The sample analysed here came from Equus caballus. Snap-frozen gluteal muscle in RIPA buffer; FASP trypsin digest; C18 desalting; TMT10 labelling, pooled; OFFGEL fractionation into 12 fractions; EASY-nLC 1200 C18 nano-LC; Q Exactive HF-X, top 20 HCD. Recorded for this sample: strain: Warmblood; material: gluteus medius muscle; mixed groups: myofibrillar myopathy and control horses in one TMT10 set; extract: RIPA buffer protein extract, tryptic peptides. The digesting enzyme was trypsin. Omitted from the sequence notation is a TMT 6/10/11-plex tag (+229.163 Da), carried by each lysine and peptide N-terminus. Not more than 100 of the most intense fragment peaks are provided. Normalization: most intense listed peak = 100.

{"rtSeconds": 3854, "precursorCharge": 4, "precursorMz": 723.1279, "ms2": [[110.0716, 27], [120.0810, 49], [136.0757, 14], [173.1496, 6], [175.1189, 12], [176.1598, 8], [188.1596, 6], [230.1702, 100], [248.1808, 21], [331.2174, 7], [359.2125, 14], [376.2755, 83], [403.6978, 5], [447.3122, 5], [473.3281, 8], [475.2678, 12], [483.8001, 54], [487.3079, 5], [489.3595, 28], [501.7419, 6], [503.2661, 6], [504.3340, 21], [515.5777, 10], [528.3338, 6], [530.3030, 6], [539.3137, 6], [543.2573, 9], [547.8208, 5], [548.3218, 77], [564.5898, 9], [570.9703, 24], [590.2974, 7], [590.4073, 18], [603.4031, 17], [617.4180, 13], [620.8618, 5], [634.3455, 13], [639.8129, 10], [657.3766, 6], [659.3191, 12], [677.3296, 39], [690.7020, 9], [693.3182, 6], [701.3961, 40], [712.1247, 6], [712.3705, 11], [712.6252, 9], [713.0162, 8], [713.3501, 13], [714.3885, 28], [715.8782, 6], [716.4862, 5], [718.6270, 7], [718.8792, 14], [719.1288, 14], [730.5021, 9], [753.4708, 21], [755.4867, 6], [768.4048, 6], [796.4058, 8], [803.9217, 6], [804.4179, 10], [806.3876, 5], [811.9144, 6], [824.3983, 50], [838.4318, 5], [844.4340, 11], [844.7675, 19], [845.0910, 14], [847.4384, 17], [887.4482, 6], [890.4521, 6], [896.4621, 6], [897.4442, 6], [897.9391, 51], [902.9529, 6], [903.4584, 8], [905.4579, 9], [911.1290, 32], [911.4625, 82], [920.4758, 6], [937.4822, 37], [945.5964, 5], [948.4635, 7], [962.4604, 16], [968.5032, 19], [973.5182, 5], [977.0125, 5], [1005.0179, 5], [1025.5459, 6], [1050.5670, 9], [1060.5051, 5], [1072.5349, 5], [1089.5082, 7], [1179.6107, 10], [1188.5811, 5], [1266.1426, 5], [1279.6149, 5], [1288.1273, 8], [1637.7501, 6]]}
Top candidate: EGSSSFLIESAERGDEGRYTIK
Probability: 99%
Next best: -
PTMs: only the fixed ones; Monoisotopic mass: 2888.4922 Da; Precursor error: -3.3 ppm; Explained intensity: 66%; Source protein: Myosin-binding protein C, fast-type (MYBPC2, A0A3Q2KR66); Neutral mass: 2888.482 Da; Order taken from the database: G2-S3, S10-E12, G14-D15, G17-R18
Interpreted peaks:
m/z 230.17: cleaved tag
m/z 376.28: y1
m/z 911.46: y14-H2O 2+
m/z 548.32: y7 2+
m/z 483.80: y6 2+
m/z 897.94: b15 2+
m/z 824.40: b6
m/z 120.08: immonium F
m/z 677.33: b5
m/z 937.48: b7
m/z 489.36: y2
m/z 570.97: y13 3+
m/z 753.47: y4
m/z 844.77: y21 3+ 13C
m/z 968.50: y15-NH3 2+
m/z 590.41: y3
m/z 847.44: y13-NH3 2+
m/z 962.46: b16 2+
m/z 718.88: p-NH3 4+
m/z 719.13: p-NH3 4+ 13C
m/z 136.08: immonium Y
m/z 359.21: b1
m/z 713.35: b18 3+ 13C
m/z 634.35: y9 2+
m/z 475.27: y10 3+
m/z 659.32: b5-H2O
m/z 844.43: y21 3+
m/z 1179.61: b9
m/z 804.42: y12-NH3 2+ 13C
m/z 1050.57: b8
m/z 796.41: a6
m/z 713.02: b18 3+
m/z 331.22: a1
m/z 718.63: p-H2O 4+
m/z 590.30: b4
m/z 803.92: y12-NH3 2+
m/z 539.31: y7-H2O 2+
m/z 503.27: b3
m/z 768.40: y11-NH3 2+
m/z 811.91: b13 2+
m/z 920.48: y14 2+
m/z 1060.51: b18-NH3 2+
m/z 806.39: b6-H2O
m/z 977.01: y15 2+
m/z 1266.14: y21 2+